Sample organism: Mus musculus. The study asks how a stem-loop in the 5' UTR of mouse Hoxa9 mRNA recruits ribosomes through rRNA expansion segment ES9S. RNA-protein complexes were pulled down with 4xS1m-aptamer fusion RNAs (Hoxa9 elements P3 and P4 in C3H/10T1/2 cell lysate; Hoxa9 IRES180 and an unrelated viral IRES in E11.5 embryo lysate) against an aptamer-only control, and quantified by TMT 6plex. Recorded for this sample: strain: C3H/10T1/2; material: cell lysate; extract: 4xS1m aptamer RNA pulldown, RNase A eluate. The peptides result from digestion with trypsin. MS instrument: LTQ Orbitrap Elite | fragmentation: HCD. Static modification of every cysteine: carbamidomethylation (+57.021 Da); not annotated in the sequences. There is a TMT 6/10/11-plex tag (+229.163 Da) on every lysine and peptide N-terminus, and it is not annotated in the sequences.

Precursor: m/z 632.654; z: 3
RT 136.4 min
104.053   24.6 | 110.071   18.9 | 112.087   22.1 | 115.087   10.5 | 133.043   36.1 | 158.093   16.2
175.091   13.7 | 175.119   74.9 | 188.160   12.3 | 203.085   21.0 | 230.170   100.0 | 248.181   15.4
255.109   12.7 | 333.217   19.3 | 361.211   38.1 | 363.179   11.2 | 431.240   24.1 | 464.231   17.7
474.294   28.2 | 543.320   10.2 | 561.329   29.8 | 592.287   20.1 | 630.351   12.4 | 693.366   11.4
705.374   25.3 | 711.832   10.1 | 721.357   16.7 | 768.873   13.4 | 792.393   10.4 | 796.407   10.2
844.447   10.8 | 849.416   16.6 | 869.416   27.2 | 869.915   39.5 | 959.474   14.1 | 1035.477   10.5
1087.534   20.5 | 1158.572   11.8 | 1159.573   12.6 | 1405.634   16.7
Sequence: MLSCAGADRLQTGMR [0.99]
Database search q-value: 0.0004
Annotation:
104.053,imm M
112.087,imm R-NH3
133.043,imm C(cam)
158.093,y1-NH3
175.119,y1
230.170,intact tag
333.217,a1
361.211,b1
363.179,y3
431.240,y7²⁺
464.231,y4
474.294,b2
543.320,b3-H2O
561.329,b3
592.287,y5
693.366,a4
705.374,y6
711.832,y13²⁺
721.357,b4
792.393,b5
844.447,y7-NH3
849.416,b6
959.474,y8-NH3
1035.477,b8
1087.534,y10-NH3
1158.572,y11-NH3
1159.573,y11-NH3 M+1
1405.634,y13-NH3